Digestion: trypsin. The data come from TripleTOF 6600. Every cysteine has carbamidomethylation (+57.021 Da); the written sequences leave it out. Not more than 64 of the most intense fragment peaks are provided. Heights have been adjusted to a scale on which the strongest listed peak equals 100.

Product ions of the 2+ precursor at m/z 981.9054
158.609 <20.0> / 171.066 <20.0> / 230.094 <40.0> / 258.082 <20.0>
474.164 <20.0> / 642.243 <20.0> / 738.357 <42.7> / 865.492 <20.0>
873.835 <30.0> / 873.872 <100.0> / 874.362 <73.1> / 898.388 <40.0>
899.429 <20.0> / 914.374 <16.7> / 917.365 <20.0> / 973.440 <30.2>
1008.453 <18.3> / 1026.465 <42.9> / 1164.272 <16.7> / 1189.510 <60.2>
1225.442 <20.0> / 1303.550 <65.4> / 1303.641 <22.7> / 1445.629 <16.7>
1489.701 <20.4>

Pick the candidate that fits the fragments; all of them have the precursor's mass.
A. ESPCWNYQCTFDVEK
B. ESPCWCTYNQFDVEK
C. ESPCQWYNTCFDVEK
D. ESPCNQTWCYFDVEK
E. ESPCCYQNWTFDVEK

ESPCWNYQCTFDVEK (A). Matched ions (b and y): 9 for A, 5 for B, 5 for C, 4 for D and 6 for E.

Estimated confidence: confident
Fragment matches: 873.872 is y13++, 874.362 is y13++ iso1, 1303.550 is y10, 1189.510 is y9, 1026.465 is y8, 738.357 is y6, 898.388 is y7, 474.164 is b4, 642.243 is b5-H2O, 917.365 is y14++, 1225.442 is b9, 1008.453 is y8-H2O